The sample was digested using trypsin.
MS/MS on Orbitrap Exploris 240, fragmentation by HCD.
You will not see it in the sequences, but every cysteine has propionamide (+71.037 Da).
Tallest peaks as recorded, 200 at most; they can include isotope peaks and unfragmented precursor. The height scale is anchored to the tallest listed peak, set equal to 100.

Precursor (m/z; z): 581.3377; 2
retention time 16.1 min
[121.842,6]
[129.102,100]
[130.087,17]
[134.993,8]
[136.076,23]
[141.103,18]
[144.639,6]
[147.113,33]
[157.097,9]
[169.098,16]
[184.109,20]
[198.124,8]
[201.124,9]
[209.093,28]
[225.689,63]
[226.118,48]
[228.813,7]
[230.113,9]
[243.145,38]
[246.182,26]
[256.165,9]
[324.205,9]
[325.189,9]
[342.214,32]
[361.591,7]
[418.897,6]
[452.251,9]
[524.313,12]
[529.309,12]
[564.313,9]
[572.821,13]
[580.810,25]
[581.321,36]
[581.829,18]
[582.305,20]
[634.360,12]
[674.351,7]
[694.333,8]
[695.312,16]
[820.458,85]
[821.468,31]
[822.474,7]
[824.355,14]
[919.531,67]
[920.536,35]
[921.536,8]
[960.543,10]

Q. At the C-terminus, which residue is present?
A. K, that is, lysine.

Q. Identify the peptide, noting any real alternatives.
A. NKVSVTCLVK
Confidence: 99%
Other candidates: -

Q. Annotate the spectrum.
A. 129.102 = y1-H2O, 130.087 = y1-NH3, 147.113 = y1, 201.124 = int(VT), 226.118 = b2-NH3, 243.145 = b2, 246.182 = y2, 324.205 = b3-H2O, 325.189 = b3-NH3, 342.214 = b3, 524.313 = y9^2, 572.821 = p-NH3^2, 634.360 = y5, 820.458 = y7, 821.468 = y7 M+1, 822.474 = y7 M+2, 919.531 = y8, 920.536 = y8 M+1, 921.536 = y8 M+2